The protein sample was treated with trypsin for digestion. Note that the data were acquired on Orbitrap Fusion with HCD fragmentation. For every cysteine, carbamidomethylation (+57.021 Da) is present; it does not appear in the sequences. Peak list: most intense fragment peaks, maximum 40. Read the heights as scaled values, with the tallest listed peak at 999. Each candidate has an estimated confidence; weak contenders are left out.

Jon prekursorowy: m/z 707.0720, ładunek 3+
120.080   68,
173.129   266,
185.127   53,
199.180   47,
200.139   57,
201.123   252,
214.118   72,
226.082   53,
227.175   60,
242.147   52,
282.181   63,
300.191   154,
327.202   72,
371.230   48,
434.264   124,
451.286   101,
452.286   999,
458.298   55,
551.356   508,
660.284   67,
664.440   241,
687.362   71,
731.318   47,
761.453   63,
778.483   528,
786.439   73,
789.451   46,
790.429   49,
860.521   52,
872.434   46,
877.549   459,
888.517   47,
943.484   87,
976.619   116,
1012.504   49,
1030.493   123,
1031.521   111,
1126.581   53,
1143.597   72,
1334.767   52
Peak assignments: 173.13 [a(2)], 185.13 [y(1)], 201.12 [b(2)], 214.12 [int VN], 242.15 [y(2)], 282.18 [b(3)-H2O], 300.19 [b(3)], 327.20 [int VNL], 371.23 [b(4)], 452.29 [y(4)], 551.36 [y(5)], 664.44 [y(6)], 687.36 [b(7)], 761.45 [y(7)-NH3], 778.48 [y(7)], 786.44 [b(8)], 860.52 [y(8)-NH3], 877.55 [y(8)], 976.62 [y(9)], 1012.50 [b(10)-H2O], 1030.49 [b(10)], 1126.58 [b(11)-NH3], 1143.60 [b(11)]
Sequence: SLVATSQVEDLVVNLVPLGR[+10.0083] (almost certain, 99%)
PTMs: a heavy SILAC label on R20; Intensity explained: 80%; Bonds covered: 14 of 19; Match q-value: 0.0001; Residues whose order the peaks leave open: S1-L2, T5-Q7, E9-D10, P17-L18